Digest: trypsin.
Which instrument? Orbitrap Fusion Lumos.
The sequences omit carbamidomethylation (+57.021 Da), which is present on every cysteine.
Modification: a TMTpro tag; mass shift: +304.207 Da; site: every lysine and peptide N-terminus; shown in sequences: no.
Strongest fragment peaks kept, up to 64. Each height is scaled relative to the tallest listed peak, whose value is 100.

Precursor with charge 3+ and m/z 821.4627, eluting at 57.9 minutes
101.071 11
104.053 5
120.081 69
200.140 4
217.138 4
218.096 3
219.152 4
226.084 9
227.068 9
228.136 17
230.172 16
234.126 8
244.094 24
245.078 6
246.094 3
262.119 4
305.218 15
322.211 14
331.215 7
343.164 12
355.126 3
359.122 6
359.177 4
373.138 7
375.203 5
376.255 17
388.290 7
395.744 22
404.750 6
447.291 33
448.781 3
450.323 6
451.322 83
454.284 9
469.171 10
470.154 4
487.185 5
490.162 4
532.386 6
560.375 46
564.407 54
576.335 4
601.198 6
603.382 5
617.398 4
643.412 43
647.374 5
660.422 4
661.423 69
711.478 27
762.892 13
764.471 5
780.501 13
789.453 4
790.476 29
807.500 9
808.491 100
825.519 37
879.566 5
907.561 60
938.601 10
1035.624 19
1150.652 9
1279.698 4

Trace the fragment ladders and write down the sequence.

With m/z 821.4627 and charge 3+, the precursor has a neutral mass of 2461.366 Da.

y ions: C-terminus first, starting mass water plus a proton (19.018):
y1 451.322: +432.304 = K(+304.21)
y2 564.407: +113.085 = L/I
y3 711.478: +147.071 = F
y4 825.519: +114.041 = N
y5 938.601: +113.082 = L/I
Going from the last y ion to the whole peptide (MH+): 1523.77 = a gap of unknown composition

b ions, from the N-terminus, starting at a proton (1.007):
b1 376.255: +375.248 = A with the terminal +304.21
b2 447.291: +71.036 = A
b3 560.375: +113.084 = L/I
b4 661.423: +101.048 = T
b5 808.491: +147.068 = F
b6 907.561: +99.070 = V
b7 1035.624: +128.063 = Q
b8 1150.652: +115.028 = D
b9 1279.698: +129.046 = E

Between the cleavages of b 1279.698 and y 938.601, by the precursor mass: 245.08 = a gap, perhaps M + N

Putting the steps together: AALTFVQDE[245.08 Da]LNFLK. This is not a full sequence. L stands for leucine or isoleucine, which have the same mass.

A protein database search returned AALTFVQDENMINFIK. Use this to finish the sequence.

245.08 Da is NM, whose residues add up to 245.083.
The peptide's calculated mass is 2461.354 Da.

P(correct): 99%
Ions assigned:
Imm-Q: 101.071
Imm-M: 104.053
Imm-F: 120.081
internal-VQ-CO: 200.140
internal-NM-CO: 218.096
internal-DE-H2O: 227.068
internal-VQ: 228.136
internal-NF-CO: 234.126
internal-QD: 244.094
internal-DE: 245.078
internal-NM: 246.094
internal-NF: 262.119
cleaved tag: 305.218
internal-VQD: 343.164
internal-QDE-H2O: 355.126
internal-DEN: 359.122
internal-NMI: 359.177
internal-QDE: 373.138
internal-FVQ: 375.203
b1: 376.255
y4-NH3++: 404.750
b2: 447.291
y1: 451.322
internal-DENM: 490.162
b3: 560.375
y2: 564.407
b4-H2O: 643.412
b4: 661.423
y3: 711.478
a5: 780.501
b5-H2O: 790.476
b5: 808.491
y4: 825.519
a6: 879.566
b6: 907.561
y5: 938.601
b7: 1035.624
b8: 1150.652
b9: 1279.698